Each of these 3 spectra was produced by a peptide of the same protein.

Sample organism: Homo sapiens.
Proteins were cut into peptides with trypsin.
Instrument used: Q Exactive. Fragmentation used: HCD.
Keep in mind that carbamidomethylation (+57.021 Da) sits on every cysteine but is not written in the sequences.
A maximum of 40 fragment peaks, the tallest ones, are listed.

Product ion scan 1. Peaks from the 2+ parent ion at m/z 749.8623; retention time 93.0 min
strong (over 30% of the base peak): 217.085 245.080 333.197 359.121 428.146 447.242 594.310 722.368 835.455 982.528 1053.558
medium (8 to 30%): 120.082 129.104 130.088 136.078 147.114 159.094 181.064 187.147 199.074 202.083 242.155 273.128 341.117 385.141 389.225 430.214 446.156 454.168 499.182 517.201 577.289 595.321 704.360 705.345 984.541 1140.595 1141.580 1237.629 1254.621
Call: DENSAFLQFNWK
Assignment confidence: 0.99
Annotation: 120.082: Imm-F, 129.104: y1-18, 130.088: y1-17, 147.114: y1, 159.094: Imm-W, 202.083: int(NS), 217.085: a2, 242.155: int(LQ), 245.080: b2, 333.197: y2, 341.117: b3-18, 359.121: b3, 389.225: int(FLQ), 428.146: b4-18, 430.214: y3-17, 446.156: b4, 447.242: y3, 499.182: b5-18, 517.201: b5, 577.289: y4-17, 594.310: y4, 705.345: y5-17, 722.368: y5, 835.455: y6, 982.528: y7, 1053.558: y8, 1140.595: y9, 1237.629: y10-17

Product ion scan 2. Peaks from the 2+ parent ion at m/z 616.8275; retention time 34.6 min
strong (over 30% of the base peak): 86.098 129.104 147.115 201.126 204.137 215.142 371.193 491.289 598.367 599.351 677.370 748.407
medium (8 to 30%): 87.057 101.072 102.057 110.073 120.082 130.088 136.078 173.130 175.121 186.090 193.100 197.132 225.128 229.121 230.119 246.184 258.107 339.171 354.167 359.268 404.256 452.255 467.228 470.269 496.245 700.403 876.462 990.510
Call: ELNQAWSSLGK
Assignment confidence: 0.99
Annotation: 86.098: Imm-L/I, 87.057: Imm-N, 101.072: Imm-Q, 102.057: a1, 129.104: y1-18, 130.088: y1-17, 147.115: y1, 173.130: int(SL-28), 201.126: int(SL), 204.137: y2, 215.142: a2, 225.128: b2-18, 339.171: b3-18, 404.256: y4, 467.228: b4-18, 491.289: y5, 677.370: y6, 748.407: y7, 876.462: y8, 990.510: y9

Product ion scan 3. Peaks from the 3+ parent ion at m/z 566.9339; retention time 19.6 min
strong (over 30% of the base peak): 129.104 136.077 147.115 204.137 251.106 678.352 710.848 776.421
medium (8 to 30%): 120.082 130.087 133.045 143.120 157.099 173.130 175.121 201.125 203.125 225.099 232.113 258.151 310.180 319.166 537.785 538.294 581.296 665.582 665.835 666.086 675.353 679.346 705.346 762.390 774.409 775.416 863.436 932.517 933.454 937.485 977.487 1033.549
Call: DYCVSHMKPYVDGK
Assignment confidence: 0.99
Annotation: 129.104: y1-18, 130.087: y1-17, 133.045: Imm-C(cam), 136.077: Imm-Y, 147.115: y1, 204.137: y2, 251.106: a2, 319.166: y3, 537.785: y9^2, 581.296: y5, 678.352: y6, 710.848: y12^2, 937.485: y8

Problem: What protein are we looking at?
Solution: Spectrin alpha chain, non-erythrocytic 1 (SPTAN1, Q13813).